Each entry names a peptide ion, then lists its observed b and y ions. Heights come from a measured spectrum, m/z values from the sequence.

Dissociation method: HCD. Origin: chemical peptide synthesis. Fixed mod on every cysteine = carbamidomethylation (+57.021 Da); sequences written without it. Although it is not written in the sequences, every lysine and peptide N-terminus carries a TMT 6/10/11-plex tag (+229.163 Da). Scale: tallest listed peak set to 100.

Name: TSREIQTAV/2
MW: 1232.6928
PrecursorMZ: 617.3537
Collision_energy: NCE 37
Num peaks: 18
118.0863 20 y1
189.1234 36 y2
290.1711 9 y3
331.2179 13 b1
352.2004 46 b4(2+)
408.7425 22 b5(2+)
418.2499 9 b2
472.7718 79 b6(2+)
523.2956 100 b7(2+)
558.8141 85 b8(2+)
574.3510 5 b3
660.3563 1 y6
703.3936 6 b4
816.4777 11 b5
903.4894 8 y8
944.5363 11 b6
1045.5840 4 b7
1116.6211 3 b8

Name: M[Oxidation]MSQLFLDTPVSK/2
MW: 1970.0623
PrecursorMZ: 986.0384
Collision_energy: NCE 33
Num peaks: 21
376.2757 41 y1
377.2056 14 b1
463.3078 50 y2
508.2461 9 b2
562.3762 4 y3
595.2781 8 b3
659.4290 76 y4
723.3367 15 b4
760.4766 100 y5
836.4208 19 b5
875.5035 34 y6
983.4892 14 b6
988.5876 31 y7
1096.5732 5 b7
1135.6560 33 y8
1211.6002 21 b8
1312.6478 7 b9
1376.7987 6 y10
1463.8307 10 y11
1594.8712 7 y12
1595.8010 5 b12

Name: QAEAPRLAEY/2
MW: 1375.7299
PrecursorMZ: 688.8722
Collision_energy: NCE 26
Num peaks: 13
182.0812 14 y1
358.2288 49 b1
429.2659 17 b2
441.7534 28 b6(2+)
498.2954 9 b7(2+)
533.8140 9 b8(2+)
558.3085 62 b3
598.3353 100 b9(2+)
629.3456 54 b4
748.3988 27 y6
819.4359 57 y7
948.4785 31 y8
1019.5156 63 y9